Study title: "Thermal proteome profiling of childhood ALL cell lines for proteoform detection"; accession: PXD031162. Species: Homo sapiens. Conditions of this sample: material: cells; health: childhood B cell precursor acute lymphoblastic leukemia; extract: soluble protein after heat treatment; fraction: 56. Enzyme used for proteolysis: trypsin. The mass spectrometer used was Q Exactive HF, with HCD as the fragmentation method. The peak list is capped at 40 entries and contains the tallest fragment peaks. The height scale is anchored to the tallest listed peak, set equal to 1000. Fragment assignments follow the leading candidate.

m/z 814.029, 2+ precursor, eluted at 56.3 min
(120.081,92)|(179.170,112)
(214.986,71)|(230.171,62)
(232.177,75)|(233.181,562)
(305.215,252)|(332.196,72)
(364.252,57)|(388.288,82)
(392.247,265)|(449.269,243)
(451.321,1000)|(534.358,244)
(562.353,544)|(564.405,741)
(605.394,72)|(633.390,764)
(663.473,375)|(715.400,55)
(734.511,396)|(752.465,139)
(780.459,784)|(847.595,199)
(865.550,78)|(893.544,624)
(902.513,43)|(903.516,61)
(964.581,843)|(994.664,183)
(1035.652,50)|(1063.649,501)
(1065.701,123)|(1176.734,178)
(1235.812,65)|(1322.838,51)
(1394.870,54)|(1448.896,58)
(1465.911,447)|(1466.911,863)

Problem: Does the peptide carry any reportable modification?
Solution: Yes - a TMTpro tag on the N-terminus and a TMTpro tag on K10.

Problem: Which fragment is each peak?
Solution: 451.321 = y1, 564.405 = y2, 663.473 = y3, 734.511 = y4, 847.595 = y5, 994.664 = y6, 1065.701 = y7, 1235.812 = y9, 392.247 = b1, 449.269 = b2, 562.353 = b3, 633.390 = b4, 780.459 = b5, 893.544 = b6, 964.581 = b7, 1063.649 = b8, 1176.734 = b9, 364.252 = a1, 534.358 = a3, 605.394 = a4, 752.465 = a5, 865.550 = a6, 1035.652 = a8, 332.196 = LAF internal, 120.081 = imm. F, 305.215 = intact tag

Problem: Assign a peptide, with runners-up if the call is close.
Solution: (+304.21)-SGLAFLAVIK(+304.21) (0.99)

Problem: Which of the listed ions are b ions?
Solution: b1, b2, b3, b4, b5, b6, b7, b8 and b9.

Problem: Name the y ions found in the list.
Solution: y1, y2, y3, y4, y5, y6, y7 and y9.

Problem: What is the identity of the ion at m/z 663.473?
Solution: What appears at m/z 663.473 is y3, namely the last 3 residues (VIK), charge 1+.